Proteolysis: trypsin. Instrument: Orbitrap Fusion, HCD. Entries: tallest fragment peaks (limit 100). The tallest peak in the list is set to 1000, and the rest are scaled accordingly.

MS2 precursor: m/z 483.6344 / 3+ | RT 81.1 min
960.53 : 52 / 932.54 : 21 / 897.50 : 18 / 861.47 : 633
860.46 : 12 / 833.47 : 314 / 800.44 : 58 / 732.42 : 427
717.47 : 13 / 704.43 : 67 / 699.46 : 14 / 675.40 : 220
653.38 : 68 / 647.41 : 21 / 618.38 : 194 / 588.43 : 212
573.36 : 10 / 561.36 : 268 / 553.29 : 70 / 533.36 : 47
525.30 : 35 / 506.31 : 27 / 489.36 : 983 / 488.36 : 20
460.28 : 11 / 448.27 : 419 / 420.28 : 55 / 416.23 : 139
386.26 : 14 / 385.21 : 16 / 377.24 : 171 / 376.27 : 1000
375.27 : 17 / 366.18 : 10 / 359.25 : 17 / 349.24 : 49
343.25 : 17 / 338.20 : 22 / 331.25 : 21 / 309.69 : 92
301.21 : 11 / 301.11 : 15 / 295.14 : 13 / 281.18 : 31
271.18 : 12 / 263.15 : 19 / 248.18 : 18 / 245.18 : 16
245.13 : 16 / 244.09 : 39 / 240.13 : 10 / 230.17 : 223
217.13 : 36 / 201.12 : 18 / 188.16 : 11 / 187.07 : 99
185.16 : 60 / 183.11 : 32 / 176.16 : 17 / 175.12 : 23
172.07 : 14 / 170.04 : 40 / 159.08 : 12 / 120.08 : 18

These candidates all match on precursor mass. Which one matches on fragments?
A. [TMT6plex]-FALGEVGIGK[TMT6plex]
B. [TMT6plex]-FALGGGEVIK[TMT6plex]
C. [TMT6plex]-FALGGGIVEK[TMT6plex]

[TMT6plex]-FALGGGEVIK[TMT6plex], labeled B. Matched b and y ions by option: 5 for A, 13 for B and 8 for C.

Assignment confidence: almost certain
Peak assignments: 120.08 -> imm F | 159.08 -> internal GE-CO | 172.07 -> internal GGG | 187.07 -> internal GE | 230.17 -> tag ion | 244.09 -> internal GGE | 245.18 -> y2++ | 301.11 -> internal GGGE | 349.24 -> a1 | 359.25 -> y1-NH3 | 376.27 -> y1 | 377.24 -> b1 | 420.28 -> a2 | 448.27 -> b2 | 489.36 -> y2 | 533.36 -> a3 | 561.36 -> b3 | 588.43 -> y3 | 618.38 -> b4 | 647.41 -> a5 | 675.40 -> b5 | 699.46 -> y4-H2O | 704.43 -> a6 | 717.47 -> y4 | 732.42 -> b6 | 833.47 -> a7 | 861.47 -> b7 | 932.54 -> a8 | 960.53 -> b8